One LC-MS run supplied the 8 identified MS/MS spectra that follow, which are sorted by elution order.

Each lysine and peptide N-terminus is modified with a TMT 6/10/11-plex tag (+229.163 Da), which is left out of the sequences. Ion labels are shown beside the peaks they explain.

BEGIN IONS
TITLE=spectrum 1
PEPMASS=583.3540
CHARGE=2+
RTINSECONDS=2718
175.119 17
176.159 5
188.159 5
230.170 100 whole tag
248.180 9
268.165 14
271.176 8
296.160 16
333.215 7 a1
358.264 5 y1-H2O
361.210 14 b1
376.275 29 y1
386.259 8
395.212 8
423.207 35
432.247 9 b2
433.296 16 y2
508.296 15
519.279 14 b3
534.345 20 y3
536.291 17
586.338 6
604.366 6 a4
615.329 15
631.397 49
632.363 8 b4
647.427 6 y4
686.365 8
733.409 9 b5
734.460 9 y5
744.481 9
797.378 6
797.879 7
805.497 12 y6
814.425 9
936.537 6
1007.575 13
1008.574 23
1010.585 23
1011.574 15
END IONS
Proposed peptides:
1. MASLTGK | 0.99
PTMs: only the fixed ones
Calculated monoisotopic mass: 1164.6942 Da
Protein: Glycerol-3-phosphate dehydrogenase (Gpo1, Q7K569)
Residues: 506-512
Measured neutral mass: 1164.693 Da

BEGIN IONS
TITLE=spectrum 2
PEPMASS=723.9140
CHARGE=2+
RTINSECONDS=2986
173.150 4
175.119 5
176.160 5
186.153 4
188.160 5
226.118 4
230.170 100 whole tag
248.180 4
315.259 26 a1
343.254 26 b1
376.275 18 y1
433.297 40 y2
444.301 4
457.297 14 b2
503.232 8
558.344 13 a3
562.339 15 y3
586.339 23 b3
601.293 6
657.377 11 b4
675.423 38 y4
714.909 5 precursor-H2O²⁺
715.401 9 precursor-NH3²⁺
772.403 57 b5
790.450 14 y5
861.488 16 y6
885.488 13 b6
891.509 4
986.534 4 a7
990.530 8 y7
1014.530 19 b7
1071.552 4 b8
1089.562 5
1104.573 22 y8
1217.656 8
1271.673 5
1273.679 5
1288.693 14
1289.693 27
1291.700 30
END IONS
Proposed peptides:
1. INEADLEGK | 0.99
PTMs: only the fixed ones
Calculated monoisotopic mass: 1445.8132 Da
Protein: U4/U6.U5 small nuclear ribonucleoprotein 27 kDa protein (ytr, Q8I7W6)
Residues: 128-136
Measured neutral mass: 1445.813 Da

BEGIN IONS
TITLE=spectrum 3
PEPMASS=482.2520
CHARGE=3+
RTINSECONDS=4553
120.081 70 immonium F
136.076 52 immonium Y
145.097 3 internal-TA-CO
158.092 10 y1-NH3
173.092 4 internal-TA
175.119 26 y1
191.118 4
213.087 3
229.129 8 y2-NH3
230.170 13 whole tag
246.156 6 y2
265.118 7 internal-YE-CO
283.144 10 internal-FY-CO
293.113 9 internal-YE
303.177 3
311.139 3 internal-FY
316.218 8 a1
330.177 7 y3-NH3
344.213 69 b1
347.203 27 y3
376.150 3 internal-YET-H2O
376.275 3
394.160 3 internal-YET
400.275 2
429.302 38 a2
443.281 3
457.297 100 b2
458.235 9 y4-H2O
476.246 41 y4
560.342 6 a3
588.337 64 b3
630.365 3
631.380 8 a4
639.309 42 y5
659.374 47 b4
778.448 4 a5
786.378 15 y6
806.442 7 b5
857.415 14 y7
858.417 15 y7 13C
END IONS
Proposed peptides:
1. NIMAFYETAR | 0.99
PTMs: only the fixed ones
Calculated monoisotopic mass: 1443.7383 Da
Protein: V-type proton ATPase catalytic subunit A isoform 1 (Vha68-1, P48602)
Residues: 540-549
Measured neutral mass: 1443.734 Da

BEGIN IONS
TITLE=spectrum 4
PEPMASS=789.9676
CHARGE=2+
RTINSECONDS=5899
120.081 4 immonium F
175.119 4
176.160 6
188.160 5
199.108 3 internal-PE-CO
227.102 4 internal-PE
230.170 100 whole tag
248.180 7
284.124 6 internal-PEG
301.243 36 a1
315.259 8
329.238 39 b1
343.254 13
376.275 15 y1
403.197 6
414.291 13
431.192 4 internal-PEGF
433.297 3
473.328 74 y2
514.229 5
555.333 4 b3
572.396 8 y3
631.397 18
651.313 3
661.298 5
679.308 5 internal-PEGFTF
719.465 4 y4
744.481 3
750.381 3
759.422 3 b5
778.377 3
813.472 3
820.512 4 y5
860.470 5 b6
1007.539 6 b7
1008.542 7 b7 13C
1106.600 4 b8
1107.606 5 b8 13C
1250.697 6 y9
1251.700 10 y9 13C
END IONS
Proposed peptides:
1. VPEGFTFVPK | 0.99
PTMs: only the fixed ones
Calculated monoisotopic mass: 1577.9223 Da
Protein: tRNA-dihydrouridine(47) synthase [NAD(P)(+)] (Dus3, Q8MRT5)
Residues: 589-598
Measured neutral mass: 1577.921 Da

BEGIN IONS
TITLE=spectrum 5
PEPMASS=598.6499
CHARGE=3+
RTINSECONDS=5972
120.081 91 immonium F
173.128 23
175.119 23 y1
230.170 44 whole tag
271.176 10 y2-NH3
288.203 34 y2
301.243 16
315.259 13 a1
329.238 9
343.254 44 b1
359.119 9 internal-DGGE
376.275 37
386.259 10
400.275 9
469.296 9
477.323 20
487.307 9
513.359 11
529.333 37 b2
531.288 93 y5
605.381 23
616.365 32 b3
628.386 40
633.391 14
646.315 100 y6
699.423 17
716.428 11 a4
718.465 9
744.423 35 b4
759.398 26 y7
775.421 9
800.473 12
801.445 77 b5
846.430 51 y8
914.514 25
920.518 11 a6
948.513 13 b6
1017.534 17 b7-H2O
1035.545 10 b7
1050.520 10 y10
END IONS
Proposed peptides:
1. LWSQGFSIDGGELR | 0.99
PTMs: only the fixed ones
Calculated monoisotopic mass: 1792.9311 Da
Protein: GH01724p (p47, Q7K3Z3)
Residues: 219-232
Measured neutral mass: 1792.928 Da

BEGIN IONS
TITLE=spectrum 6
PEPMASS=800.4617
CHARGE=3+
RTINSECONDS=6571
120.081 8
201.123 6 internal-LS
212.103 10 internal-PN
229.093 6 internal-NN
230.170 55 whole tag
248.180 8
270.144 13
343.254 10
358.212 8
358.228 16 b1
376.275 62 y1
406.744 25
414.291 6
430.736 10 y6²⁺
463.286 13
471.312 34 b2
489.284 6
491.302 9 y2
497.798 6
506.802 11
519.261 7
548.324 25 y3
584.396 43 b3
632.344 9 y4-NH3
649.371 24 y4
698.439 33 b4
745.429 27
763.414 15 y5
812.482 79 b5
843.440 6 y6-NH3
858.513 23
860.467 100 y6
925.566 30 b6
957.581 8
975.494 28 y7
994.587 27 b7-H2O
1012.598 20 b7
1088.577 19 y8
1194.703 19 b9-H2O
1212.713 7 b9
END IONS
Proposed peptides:
1. QIINNLSLSVIDPNTGDK | 0.90
PTMs: only the fixed ones
Calculated monoisotopic mass: 2398.3473 Da
Protein: Short stop, isoform H (shot, A1Z9J3)
Residues: 2183-2200
Measured neutral mass: 2398.363 Da

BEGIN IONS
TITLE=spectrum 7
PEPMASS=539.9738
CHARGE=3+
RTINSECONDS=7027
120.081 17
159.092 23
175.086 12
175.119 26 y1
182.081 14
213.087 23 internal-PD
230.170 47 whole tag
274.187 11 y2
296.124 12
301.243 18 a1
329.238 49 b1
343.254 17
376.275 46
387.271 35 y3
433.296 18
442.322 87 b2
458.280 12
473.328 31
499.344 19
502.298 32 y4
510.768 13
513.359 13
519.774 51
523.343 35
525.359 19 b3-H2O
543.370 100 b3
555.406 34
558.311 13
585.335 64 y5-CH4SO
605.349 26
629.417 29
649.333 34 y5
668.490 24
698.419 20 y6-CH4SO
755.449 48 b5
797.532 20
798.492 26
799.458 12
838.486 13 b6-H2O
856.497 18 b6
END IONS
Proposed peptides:
1. VLTPDTLM[+15.9949]DLVR | 0.99
PTMs: oxidation on M8
Calculated monoisotopic mass: 1616.9010 Da
Protein: Amino acid transporter (Eaat1, A0A6H2EJK0)
Residues: 139-150
Measured neutral mass: 1616.900 Da

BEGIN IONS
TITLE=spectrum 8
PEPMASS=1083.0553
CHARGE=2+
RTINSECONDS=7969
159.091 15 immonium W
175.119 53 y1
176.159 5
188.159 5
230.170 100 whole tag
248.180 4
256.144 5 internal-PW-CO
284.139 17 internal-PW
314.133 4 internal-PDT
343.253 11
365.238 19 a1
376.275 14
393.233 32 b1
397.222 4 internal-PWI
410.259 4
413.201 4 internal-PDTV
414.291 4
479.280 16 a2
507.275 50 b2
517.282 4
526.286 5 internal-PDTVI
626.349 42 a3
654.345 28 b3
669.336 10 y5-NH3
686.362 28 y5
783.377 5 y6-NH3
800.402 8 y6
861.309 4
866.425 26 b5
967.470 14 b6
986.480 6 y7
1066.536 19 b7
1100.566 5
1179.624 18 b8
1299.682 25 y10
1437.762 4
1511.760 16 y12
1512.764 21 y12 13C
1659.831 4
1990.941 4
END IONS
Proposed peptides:
1. YNFPDTVIWNPWIDR | 0.99
PTMs: only the fixed ones
Calculated monoisotopic mass: 2164.0945 Da
Measured neutral mass: 2164.096 Da

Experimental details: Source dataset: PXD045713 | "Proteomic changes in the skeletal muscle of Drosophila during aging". The origin of the sample is Drosophila melanogaster. Sample details: run type: fraction series; strain: w1118; material: thorax (skeletal muscle), male; mixed conditions: age 1 week and 8 weeks; fraction: 6. Proteins were subjected to digestion with trypsin. Fragmentation by HCD; spectra measured on Orbitrap Fusion.